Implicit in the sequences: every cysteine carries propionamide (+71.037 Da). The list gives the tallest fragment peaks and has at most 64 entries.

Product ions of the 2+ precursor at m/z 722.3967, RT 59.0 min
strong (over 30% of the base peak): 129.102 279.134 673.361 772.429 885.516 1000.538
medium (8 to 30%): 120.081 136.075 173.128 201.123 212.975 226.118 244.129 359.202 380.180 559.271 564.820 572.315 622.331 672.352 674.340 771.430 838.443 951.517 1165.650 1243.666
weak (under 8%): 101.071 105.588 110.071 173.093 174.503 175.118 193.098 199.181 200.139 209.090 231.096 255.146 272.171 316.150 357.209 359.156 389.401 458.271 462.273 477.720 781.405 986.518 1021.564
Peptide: SLDKDIVTNVSPR, 99%
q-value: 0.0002 | Source protein: Dihydropyrimidine dehydrogenase [NADP(+)] (DPYD, Q28007) | Observed mass: 1442.779 Da
Explained peaks: 1000.538 -> y9; 772.429 -> y7; 673.361 -> y6; 885.516 -> y8; 244.129 -> internal DK; 173.128 -> a2; 564.820 -> y10^2; 559.271 -> b5; 1243.666 -> y11; 201.123 -> b2; 622.331 -> y11^2; 672.352 -> b6; 359.202 -> y3; 572.315 -> y5; 771.430 -> b7; 316.150 -> b3; 175.118 -> y1; 359.156 -> internal DKD; 272.171 -> y2; 255.146 -> y2-NH3; 986.518 -> b9; 458.271 -> y4

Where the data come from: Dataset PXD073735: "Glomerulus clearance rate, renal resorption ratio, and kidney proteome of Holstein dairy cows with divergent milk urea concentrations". The origin of the sample is Bos taurus. Experimental condition: strain: German Holstein; material: kidney cortex and medulla; medium: total mixed ration, 15% crude protein. The protease here was trypsin. Instrument for these spectra: Q Exactive HF.